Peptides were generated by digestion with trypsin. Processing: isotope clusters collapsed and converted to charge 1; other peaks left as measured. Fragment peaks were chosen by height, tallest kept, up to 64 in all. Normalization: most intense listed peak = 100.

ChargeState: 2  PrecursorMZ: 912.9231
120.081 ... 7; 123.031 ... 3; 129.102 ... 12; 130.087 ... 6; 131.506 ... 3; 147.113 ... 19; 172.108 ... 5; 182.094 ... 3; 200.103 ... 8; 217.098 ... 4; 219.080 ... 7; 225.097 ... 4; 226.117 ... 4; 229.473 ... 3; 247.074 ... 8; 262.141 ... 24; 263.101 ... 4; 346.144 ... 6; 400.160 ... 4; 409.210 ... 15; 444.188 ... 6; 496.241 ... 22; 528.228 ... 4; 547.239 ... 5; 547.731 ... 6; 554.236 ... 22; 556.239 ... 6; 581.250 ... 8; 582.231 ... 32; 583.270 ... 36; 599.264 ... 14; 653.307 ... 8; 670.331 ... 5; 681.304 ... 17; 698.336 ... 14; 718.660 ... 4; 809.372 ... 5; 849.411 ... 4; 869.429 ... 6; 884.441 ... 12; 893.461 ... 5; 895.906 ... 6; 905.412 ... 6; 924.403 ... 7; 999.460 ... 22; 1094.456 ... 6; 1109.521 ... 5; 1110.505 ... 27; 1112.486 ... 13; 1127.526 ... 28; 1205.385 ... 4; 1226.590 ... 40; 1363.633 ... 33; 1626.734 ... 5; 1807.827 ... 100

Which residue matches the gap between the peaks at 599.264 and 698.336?
Observed difference: 99.072. Matching residue: valine (V). Residue mass: 99.068.

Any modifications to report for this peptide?
No, nothing to report.

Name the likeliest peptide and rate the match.
- QAFDHVQDSTLSSFDK (near certain)

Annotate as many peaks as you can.
120.081 immonium F; 129.102 y1-H2O; 130.087 y1-NH3; 147.113 y1; 172.108 a2; 182.094 b2-H2O; 200.103 b2; 262.141 y2; 263.101 internal-FD; 400.160 internal-FDH; 409.210 y3; 444.188 b4-H2O; 496.241 y4; 556.239 b10-H2O++; 581.250 b5-H2O; 582.231 b5-NH3; 583.270 y5; 599.264 b5; 670.331 a6; 681.304 b6-NH3; 698.336 b6; 884.441 y8; 999.460 y9; 1109.521 y10-H2O; 1110.505 y10-NH3; 1127.526 y10; 1226.590 y11

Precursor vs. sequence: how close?
The error is -0.5 ppm, given a calculated m/z of 912.9236.

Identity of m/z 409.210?
The peak at m/z 409.210 is y3: the last 3 residues (FDK), charge 1+.

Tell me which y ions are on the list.
y1, y2, y3, y4, y5, y8, y9, y10 and y11.